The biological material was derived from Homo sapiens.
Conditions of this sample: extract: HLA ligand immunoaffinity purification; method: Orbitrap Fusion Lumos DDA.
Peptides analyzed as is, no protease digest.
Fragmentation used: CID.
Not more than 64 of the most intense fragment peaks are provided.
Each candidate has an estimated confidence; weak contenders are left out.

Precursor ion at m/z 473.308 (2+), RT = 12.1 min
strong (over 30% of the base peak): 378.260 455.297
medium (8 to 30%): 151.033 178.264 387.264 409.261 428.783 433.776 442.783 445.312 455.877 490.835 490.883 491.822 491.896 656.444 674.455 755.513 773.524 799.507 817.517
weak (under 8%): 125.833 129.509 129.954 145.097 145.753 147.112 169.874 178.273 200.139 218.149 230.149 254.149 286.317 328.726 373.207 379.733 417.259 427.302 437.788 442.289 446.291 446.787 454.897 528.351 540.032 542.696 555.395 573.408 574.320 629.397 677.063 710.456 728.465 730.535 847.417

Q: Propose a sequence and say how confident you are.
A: ATVTKKVAK
Posterior probability: 99%

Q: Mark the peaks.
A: y(1) = 147.112, y(2) = 218.149, y(4) = 445.312, y(5) = 573.408, y(6) = 674.455, y(7) = 773.524, y(7)++ = 387.264, y(8)++ = 437.788, b(4) = 373.207, b(6) = 629.397, b(7) = 728.465, b(8) = 799.507, y(2)-H2O = 200.139, y(4)-H2O = 427.302, y(6)-H2O = 656.444, y(6)-H2O++ = 328.726, y(7)-H2O = 755.513, y(7)-H2O++ = 378.260, y(8)-H2O++ = 428.783, b(3)-H2O = 254.149, b(7)-H2O = 710.456, a(2) = 145.097

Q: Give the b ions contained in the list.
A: b4, b6, b7 and b8.

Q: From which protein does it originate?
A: Histone H1.2 (H1-2, P16403), residues 164 to 172.